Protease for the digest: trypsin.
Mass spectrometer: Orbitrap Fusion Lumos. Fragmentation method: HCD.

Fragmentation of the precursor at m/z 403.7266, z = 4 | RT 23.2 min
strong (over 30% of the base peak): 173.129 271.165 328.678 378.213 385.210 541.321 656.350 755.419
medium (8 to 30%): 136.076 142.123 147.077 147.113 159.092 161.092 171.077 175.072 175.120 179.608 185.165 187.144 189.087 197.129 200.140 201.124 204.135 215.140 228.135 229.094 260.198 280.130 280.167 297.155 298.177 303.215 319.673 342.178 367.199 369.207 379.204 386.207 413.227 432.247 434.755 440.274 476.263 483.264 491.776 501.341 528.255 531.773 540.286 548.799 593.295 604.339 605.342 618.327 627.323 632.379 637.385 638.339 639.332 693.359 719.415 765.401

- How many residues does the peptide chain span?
  Residues: 14.

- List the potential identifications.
  LTTSLNNLVDTHRK
Confidence in the match: 99%
Could also be: none

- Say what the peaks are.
  y5 = 656.350, y6++ = 378.213, y5++ = 328.678, y4 = 541.321, y6 = 755.419, y4++ = 271.165, b4-H2O = 385.210, int SL-CO = 173.129, b2 = 215.140, int LN-CO = 200.140, y3 = 440.274, a2 = 187.144, y10++ = 605.342, int TS-CO = 161.092, y7++ = 434.755, y9-NH3++ = 540.286, int TS = 189.087, y5-H2O = 638.339, y1 = 147.113, b3-H2O = 298.177, int LN = 228.135, int SL = 201.124, y8++ = 491.776, int NN = 229.094, int TS-H2O = 171.077, y6-H2O++ = 369.207, y2 = 303.215, y8-NH3++ = 483.264, y5-H2O++ = 319.673, b2-H2O = 197.129, y9++ = 548.799, int LNN = 342.178

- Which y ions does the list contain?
  y1, y2, y3, y4, y5, y6, y7, y8, y9 and y10.

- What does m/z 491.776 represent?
  The m/z 491.776 peak is y8++, meaning the last 8 residues (NLVDTHRK), charge 2+.

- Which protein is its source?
  TSA1-like protein (NAI2, Q9LSB4), residues 544 to 557; it is shared, with other genes numbering 2.